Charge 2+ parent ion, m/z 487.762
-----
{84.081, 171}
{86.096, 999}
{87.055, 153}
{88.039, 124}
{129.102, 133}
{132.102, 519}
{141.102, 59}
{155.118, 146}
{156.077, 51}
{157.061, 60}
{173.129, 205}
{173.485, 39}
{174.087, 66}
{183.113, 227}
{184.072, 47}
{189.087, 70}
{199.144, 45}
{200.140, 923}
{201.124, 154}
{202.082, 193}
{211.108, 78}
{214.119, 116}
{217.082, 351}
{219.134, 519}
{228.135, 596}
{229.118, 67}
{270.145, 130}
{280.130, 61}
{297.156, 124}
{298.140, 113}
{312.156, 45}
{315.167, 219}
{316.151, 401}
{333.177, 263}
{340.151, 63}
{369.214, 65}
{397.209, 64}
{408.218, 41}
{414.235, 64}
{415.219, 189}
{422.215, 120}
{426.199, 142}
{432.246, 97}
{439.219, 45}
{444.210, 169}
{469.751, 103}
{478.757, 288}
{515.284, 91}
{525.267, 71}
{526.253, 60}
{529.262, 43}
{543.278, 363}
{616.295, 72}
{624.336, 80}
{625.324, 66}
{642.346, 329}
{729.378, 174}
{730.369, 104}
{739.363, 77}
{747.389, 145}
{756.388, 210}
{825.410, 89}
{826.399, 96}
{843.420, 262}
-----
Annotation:
86.096: imm(L/I)
200.140: a2
228.135: b2
132.102: y1
219.134: y2
316.151: y3-NH3
543.278: b5
217.082: internal SE
642.346: b6
478.757: parent-H2O++
333.177: y3
843.420: b8
315.167: b3
756.388: b7
202.082: internal NS
415.219: y4-NH3
729.378: y7-H2O
444.210: b4
201.124: y2-H2O
87.055: a1
747.389: y7
426.199: b4-H2O
297.156: b3-H2O
214.119: internal VN
298.140: b3-NH3
730.369: y7-NH3
432.246: y4
826.399: b8-NH3
515.284: a5
825.410: b8-H2O
624.336: b6-H2O
211.108: b2-NH3
739.363: b7-NH3
525.267: b5-H2O
189.087: internal SE-CO
229.118: internal EV
625.324: b6-NH3
174.087: internal NS-CO
414.235: y4-H2O
526.253: b5-NH3
184.072: internal NS-H2O
199.144: internal VV
Likeliest peptide: NLSEVVNSI (99%)
Elemental formula: C41H71N11O16; Calculated monoisotopic mass: 973.5080 Da; Matched intensity: 82%; Protein: Cytoplasmic dynein 2 heavy chain 1 (DYNC2H1, Q8NCM8); Organism: Homo sapiens; Order not fixed by the main ion series: N1-L2

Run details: The sample under study is from Homo sapiens. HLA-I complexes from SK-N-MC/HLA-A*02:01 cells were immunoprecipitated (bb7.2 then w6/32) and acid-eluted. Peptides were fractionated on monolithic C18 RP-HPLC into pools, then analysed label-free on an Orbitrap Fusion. Sample details: run type: fraction series; strain: SK-N-MC expressing HLA-A*02:01; material: cells; health: Ewing sarcoma; treatment: interferon gamma; dose: 100 IU/mL; time: 24 h; extract: HLA class I peptides (bb7.2 immunoprecipitation); fraction: 3. A protease was not used on the sample before the peptides were measured. The instrument was Orbitrap Fusion, and the fragmentation method was HCD.